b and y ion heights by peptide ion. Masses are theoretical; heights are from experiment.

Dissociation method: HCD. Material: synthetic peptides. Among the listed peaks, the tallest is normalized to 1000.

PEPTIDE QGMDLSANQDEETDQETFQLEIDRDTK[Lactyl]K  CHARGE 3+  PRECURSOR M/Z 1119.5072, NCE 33
186.087; 273 (b2)
317.128; 245 (b3)
347.229; 320 (y2)
432.155; 362 (b4)
448.277; 500 (y3)
545.239; 269 (b5)
719.405; 438 (y5)
834.432; 464 (y6)
947.516; 413 (y7)
1076.558; 1000 (y8)
1189.642; 497 (y9)
1317.701; 445 (y10)

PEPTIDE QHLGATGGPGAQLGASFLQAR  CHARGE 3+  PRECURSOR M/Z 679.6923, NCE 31
175.119; 183 (y1)
246.156; 45 (y2)
266.125; 52 (b2)
317.687; 39 (y5^2+)
361.203; 29 (y6^2+)
361.683; 76 (b8^2+)
374.215; 90 (y3)
379.209; 58 (b3)
410.209; 36 (b9^2+)
436.230; 34 (b4)
438.720; 132 (b10^2+)
474.238; 179 (b11^2+)
487.299; 128 (y4)
507.267; 32 (b5)
538.268; 158 (b12^2+)
608.315; 31 (b6)
634.367; 198 (y5)
658.359; 39 (y13^2+)
665.337; 21 (b7)
721.399; 192 (y6)
722.358; 230 (b8)
792.436; 130 (y7)
849.458; 1000 (y8)
876.432; 69 (b10)
947.469; 32 (b11)
962.542; 326 (y9)
1075.528; 89 (b12)
1090.600; 67 (y10)
1245.633; 8 (b14)

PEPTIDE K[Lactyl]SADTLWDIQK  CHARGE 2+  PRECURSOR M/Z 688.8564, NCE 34
147.113; 307 (y1)
275.171; 422 (y2)
288.155; 499 (b2)
359.193; 423 (b3)
388.255; 451 (y3)
474.219; 232 (b4)
503.282; 660 (y4)
575.267; 103 (b5)
688.351; 344 (b6)
689.362; 1000 (y5)
802.446; 291 (y6)
874.430; 79 (b7)
903.493; 405 (y7)
989.457; 119 (b8)
1018.520; 408 (y8)
1089.557; 953 (y9)
1102.542; 39 (b9)
1176.589; 812 (y10)

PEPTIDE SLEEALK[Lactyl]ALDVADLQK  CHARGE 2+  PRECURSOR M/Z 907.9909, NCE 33
147.113; 271 (y1)
201.123; 599 (b2)
275.171; 199 (y2)
330.166; 264 (b3)
388.255; 339 (y3)
451.253; 34 (y8^2+)
459.209; 221 (b4)
503.282; 430 (y4)
514.287; 71 (b9^2+)
530.246; 342 (b5)
574.320; 399 (y5)
643.330; 133 (b6)
673.388; 359 (y6)
714.367; 46 (b13^2+)
788.415; 448 (y7)
843.446; 102 (b7)
901.499; 519 (y8)
914.483; 45 (b8)
972.536; 1000 (y9)
1172.652; 622 (y10)
1285.736; 418 (y11)
1356.773; 218 (y12)
1485.816; 45 (y13)

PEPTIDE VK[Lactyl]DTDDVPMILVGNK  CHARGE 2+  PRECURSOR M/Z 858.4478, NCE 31
147.113; 91 (y1)
261.156; 81 (y2)
300.192; 824 (b2)
318.177; 474 (y3)
415.219; 392 (b3)
417.246; 416 (y4)
436.257; 4 (y8^2+)
471.724; 11 (b8^2+)
516.266; 45 (b4)
530.330; 430 (y5)
537.245; 9 (b9^2+)
543.305; 129 (y10^2+)
593.787; 16 (b10^2+)
631.293; 68 (b5)
643.414; 148 (y6)
651.342; 12 (y12^2+)
746.320; 260 (b6)
774.454; 56 (y7)
785.395; 10 (b14^2+)
808.914; 18 (y14^2+)
845.389; 86 (b7)
871.507; 1000 (y8)
970.575; 131 (y9)
1073.482; 29 (b9)
1085.602; 109 (y10)
1186.566; 13 (b10)
1200.629; 119 (y11)
1299.650; 19 (b11)
1301.677; 184 (y12)
1398.719; 3 (b12)
1416.704; 377 (y13)

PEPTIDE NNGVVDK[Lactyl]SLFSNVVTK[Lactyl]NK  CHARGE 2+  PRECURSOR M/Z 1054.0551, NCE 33
147.113; 37 (y1)
229.093; 826 (b2)
261.156; 298 (y2)
286.115; 1000 (b3)
385.183; 443 (b4)
461.272; 347 (y3)
484.251; 105 (b5)
562.320; 768 (y4)
599.278; 48 (b6)
661.388; 423 (y5)
760.456; 119 (y6)
799.394; 48 (b7)
874.499; 162 (y7)
886.427; 25 (b8)
961.531; 415 (y8)
999.511; 19 (b9)
1108.600; 427 (y9)
1146.579; 22 (b10)
1221.684; 241 (y10)
1308.716; 448 (y11)
1446.722; 24 (b13)
1508.832; 152 (y12)
1623.859; 257 (y13)
1722.927; 226 (y14)
1821.996; 13 (y15)

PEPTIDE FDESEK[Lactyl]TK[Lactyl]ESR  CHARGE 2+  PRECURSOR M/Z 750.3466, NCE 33
175.119; 183 (y1)
262.151; 394 (y2)
263.103; 753 (b2)
391.194; 314 (y3)
392.145; 156 (b3)
446.740; 52 (y6^2+)
479.177; 70 (b4)
511.262; 23 (y7^2+)
554.778; 20 (y8^2+)
591.310; 430 (y4)
608.220; 31 (b5)
692.357; 1000 (y5)
808.336; 10 (b6)
892.473; 819 (y6)
1021.516; 531 (y7)
1108.548; 957 (y8)
1237.591; 411 (y9)
1352.618; 274 (y10)

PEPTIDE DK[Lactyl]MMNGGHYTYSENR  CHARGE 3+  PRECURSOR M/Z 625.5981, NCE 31
175.119; 176 (y1)
289.162; 283 (y2)
316.150; 1000 (b2)
418.204; 58 (y3)
447.191; 182 (b3)
472.192; 4 (b8^2+)
505.237; 163 (y4)
535.239; 150 (y8^2+)
563.749; 66 (y9^2+)
578.231; 5 (b4)
592.260; 302 (y10^2+)
668.300; 179 (y5)
729.295; 5 (b12^2+)
769.348; 436 (y6)
932.411; 462 (y7)
1069.470; 67 (y8)
1126.491; 28 (y9)
1183.513; 45 (y10)

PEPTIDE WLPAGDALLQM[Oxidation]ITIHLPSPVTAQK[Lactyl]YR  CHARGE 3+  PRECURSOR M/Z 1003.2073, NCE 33
175.119; 65 (y1)
300.171; 63 (b2)
338.182; 21 (y2)
517.785; 31 (y8^2+)
538.298; 19 (y3)
609.828; 23 (y10^2+)
666.357; 29 (y4)
666.370; 29 (y11^2+)
734.899; 14 (y12^2+)
838.442; 83 (y6)
937.510; 15 (y7)
937.514; 15 (b9)
1034.563; 100 (y8)
1036.054; 36 (y17^2+)
1036.056; 36 (b19^2+)
1092.596; 58 (y18^2+)
1121.595; 42 (y9)
1149.138; 18 (y19^2+)
1184.656; 20 (y20^2+)
1218.648; 1000 (y10)
1270.681; 27 (y22^2+)
1306.199; 36 (y23^2+)
1331.732; 152 (y11)
1354.726; 82 (y24^2+)
1468.791; 149 (y12)
1581.875; 39 (y13)
1682.922; 48 (y14)

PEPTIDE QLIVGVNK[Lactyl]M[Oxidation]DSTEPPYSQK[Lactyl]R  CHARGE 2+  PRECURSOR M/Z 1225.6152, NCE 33
175.119; 140 (y1)
242.150; 302 (b2)
355.234; 265 (b3)
375.235; 78 (y2)
503.294; 41 (y3)
590.326; 141 (y4)
850.442; 101 (y6)
947.495; 1000 (y7)
1076.537; 47 (y8)
1177.585; 57 (y9)
1264.617; 118 (y10)
1379.644; 84 (y11)

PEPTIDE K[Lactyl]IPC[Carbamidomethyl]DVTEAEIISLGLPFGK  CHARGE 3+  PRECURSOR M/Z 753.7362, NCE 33
147.113; 48 (y1)
204.134; 198 (y2)
314.207; 168 (b2)
351.203; 77 (y3)
448.255; 1000 (y4)
561.340; 107 (y5)
618.361; 410 (y6)
731.445; 154 (y7)
818.477; 347 (y8)
931.561; 264 (y9)
1044.645; 74 (y10)
1173.688; 28 (y11)
1244.725; 20 (y12)
1373.767; 14 (y13)

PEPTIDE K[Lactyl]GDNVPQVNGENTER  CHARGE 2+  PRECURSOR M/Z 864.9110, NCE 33
175.119; 299 (y1)
258.145; 121 (b2)
373.172; 84 (b3)
487.215; 142 (b4)
541.267; 114 (b10^2+)
586.283; 175 (b5)
705.316; 47 (y6)
1046.486; 36 (y9)
1143.539; 1000 (y10)